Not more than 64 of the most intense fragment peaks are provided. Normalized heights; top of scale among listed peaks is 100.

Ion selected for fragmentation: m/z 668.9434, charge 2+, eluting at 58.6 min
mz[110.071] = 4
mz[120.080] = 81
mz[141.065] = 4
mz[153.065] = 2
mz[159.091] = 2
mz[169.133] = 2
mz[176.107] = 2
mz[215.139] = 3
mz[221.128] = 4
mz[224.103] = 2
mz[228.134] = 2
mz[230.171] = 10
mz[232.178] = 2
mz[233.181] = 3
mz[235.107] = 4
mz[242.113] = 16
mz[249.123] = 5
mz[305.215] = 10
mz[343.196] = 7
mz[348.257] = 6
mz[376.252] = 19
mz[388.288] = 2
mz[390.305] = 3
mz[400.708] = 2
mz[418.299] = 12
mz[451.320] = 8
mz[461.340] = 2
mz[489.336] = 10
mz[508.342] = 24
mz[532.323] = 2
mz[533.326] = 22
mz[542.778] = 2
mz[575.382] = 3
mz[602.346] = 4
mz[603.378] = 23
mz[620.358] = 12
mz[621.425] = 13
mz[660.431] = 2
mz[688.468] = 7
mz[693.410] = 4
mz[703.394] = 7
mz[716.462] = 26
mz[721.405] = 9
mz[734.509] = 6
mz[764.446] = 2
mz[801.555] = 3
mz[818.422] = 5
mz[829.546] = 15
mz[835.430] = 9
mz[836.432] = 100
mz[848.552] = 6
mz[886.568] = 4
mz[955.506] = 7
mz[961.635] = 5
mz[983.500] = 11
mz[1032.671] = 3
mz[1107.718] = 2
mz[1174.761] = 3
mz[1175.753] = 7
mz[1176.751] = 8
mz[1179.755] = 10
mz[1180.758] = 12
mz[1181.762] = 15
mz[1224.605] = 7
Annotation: 451.320 is y1 +K[+304.2071] | 508.342 is y2 +G | 621.425 is y3 +I | 734.509 is y4 +L | 848.552 is y5 +N | 961.635 is y6 +L | 376.252 is b1 +[+304.2071]-A | 489.336 is b2 +L | 603.378 is b3 +N | 716.462 is b4 +L | 829.546 is b5 +I | 886.568 is b6 +G | 348.257 is a1 | 461.340 is a2 | 575.382 is a3 | 688.468 is a4 | 801.555 is a5 | 660.431 is precursor-NH3^2 | 305.215 is intact tag
Proposed peptide: [+304.2071]-ALNLIGK[+304.2071], probability 90% / [+304.2071]-ALNILGK[+304.2071], probability 10%
PTMs: a TMTpro tag on the N-terminus and a TMTpro tag on K7
Calculated mass: 1335.8735 Da
Share of listed intensity explained: 30%

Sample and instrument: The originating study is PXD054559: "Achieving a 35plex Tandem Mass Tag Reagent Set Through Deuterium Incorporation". The biological material was derived from Homo sapiens. Conditions of this sample: material: cells. Protease for the digest: trypsin. Frag. method: HCD.